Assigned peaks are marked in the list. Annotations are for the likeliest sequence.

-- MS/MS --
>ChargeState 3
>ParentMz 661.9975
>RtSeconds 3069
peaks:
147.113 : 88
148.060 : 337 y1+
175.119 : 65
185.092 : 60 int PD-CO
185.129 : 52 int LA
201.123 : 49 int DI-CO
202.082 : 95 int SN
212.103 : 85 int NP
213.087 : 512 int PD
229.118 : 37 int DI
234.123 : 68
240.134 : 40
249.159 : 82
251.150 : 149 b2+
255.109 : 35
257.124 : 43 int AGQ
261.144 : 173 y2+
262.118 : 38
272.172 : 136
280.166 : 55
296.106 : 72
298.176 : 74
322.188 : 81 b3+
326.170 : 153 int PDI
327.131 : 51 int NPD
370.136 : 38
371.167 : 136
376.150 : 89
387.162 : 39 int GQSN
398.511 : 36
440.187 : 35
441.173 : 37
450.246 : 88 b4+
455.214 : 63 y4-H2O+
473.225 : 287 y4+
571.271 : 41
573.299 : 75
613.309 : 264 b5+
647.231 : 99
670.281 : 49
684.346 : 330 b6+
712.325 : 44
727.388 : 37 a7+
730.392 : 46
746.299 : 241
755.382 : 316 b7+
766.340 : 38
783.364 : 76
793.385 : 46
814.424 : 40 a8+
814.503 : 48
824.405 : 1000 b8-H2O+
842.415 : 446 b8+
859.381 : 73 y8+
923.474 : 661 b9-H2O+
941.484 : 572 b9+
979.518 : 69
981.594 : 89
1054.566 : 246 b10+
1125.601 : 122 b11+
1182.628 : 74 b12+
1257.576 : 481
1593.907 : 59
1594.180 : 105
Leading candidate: IHAQYAASVLAGQSNPDIE
How sure: firm
Other possibilities: nothing close
Elemental formula: C86H134N24O30
Monoisotopic mass: 1982.9698 Da
Precursor mass error: +0.5 ppm
Cleavages seen: 14 of 18
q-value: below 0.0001
Precursor neutral mass: 1982.971 Da

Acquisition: The origin of the sample is Schistosoma mansoni. Adult worms perfused from mice at 45 days, fixed in RNAlater, microdissected; sonicated, RapiGest denaturation, reduction/alkylation, trypsin digestion; nano-LC-MS/MS DDA on Q Exactive HF, Orbitrap Fusion (CID/HCD) or Q Exactive (geLC). The sample: material: esophageal fragment; time: adult, 45 days after mouse infection. The peptides result from digestion with trypsin.